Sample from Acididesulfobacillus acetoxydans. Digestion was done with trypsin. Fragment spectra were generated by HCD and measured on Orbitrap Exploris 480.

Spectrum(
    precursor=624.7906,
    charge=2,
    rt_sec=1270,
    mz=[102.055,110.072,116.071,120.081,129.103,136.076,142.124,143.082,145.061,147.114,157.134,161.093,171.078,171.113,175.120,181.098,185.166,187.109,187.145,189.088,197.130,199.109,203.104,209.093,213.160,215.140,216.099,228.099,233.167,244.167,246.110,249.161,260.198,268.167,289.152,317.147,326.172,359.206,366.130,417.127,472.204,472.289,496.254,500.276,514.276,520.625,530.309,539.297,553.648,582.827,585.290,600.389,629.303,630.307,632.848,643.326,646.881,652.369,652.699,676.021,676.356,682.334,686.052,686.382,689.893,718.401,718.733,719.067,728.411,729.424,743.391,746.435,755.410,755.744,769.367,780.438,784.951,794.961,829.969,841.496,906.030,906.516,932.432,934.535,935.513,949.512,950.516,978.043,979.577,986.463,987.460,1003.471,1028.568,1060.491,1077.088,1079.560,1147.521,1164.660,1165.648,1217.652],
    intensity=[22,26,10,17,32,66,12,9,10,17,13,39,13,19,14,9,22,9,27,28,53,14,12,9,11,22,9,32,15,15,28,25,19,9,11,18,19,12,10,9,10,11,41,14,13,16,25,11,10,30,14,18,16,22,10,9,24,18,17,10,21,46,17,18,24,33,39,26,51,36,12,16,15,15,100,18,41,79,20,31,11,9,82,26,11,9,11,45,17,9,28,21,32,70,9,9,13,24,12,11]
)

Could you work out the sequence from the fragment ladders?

With m/z 624.7906 and charge 2+, the precursor has a neutral mass of 1247.567 Da.

The y series goes from the C-terminus, and its starting value is water plus a proton (19.018):
y1 175.120: +156.102 = R
y? 496.254: +321.134 = an unread stretch
y? 682.334: +186.080 = W
y? 769.367: +87.033 = S
y? 932.432: +163.065 = Y
y? 1003.471: +71.039 = A
y? 1060.491: +57.020 = G
y? 1147.521: +87.030 = S
Last y -> MH+ (whole peptide): 101.05 = T

Series: b; read from: N-terminus; start: a proton (1.007):
b2 189.088: +188.081 = a gap that may be G + M, or S + T (this step gives no order)
b3 246.110: +57.022 = G
b4 317.147: +71.037 = A

From these steps alone: TSGAYSW{321.134}R.

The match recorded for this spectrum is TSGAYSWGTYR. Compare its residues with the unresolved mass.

GTY accounts for the 321.134 gap (calc. 321.132).
The whole peptide comes to 1247.557 Da, against 1247.567 measured.

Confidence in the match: 0.99
Ion assignments: 136.076 is immonium Y | 161.093 is a2 | 171.078 is b2-H2O | 175.120 is y1 | 189.088 is b2 | 216.099 is SGA internal | 228.099 is b3-H2O | 246.110 is b3 | 289.152 is a4 | 317.147 is b4 | 496.254 is y4 | 682.334 is y5 | 769.367 is y6 | 932.432 is y7 | 1003.471 is y8 | 1060.491 is y9 | 1147.521 is y10
Looks chimeric with: LTEPTSGEIIYKGQHLEKLSPR (4+, m/z 624.85): 215.140 is b2 | 359.206 is y3 | 472.289 is y4 | 600.389 is y5 | 979.577 is y8 | 1164.660 is y10